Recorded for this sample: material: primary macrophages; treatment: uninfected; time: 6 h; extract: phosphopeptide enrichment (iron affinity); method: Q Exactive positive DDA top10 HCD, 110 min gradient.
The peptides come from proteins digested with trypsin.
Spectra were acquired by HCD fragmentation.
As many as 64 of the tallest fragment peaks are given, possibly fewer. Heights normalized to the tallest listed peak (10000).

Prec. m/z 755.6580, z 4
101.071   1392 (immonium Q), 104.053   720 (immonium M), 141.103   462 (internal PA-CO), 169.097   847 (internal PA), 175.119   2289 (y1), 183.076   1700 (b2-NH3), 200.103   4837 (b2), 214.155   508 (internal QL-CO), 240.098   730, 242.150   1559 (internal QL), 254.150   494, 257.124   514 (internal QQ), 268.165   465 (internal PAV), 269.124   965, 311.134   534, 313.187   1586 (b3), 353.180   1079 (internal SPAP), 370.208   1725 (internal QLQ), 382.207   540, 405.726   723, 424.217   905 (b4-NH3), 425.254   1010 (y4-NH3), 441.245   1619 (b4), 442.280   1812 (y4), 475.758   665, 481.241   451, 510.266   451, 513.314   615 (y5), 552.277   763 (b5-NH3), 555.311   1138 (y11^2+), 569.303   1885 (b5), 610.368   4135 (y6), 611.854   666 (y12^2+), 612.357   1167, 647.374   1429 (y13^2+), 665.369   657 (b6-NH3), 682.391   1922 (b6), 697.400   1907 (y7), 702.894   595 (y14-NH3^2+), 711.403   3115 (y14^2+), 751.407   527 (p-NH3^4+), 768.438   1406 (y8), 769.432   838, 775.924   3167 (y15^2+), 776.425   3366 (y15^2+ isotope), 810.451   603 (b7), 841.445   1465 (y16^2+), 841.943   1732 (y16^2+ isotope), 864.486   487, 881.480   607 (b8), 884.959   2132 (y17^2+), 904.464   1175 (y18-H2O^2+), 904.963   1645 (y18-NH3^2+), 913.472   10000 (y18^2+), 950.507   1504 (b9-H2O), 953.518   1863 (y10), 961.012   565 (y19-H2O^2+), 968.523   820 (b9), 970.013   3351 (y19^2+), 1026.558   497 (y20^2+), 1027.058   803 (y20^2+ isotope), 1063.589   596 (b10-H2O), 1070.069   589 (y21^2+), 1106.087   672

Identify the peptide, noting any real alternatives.
AQLQQIQASLLGSMEQALRGQASPAPAVR (99%)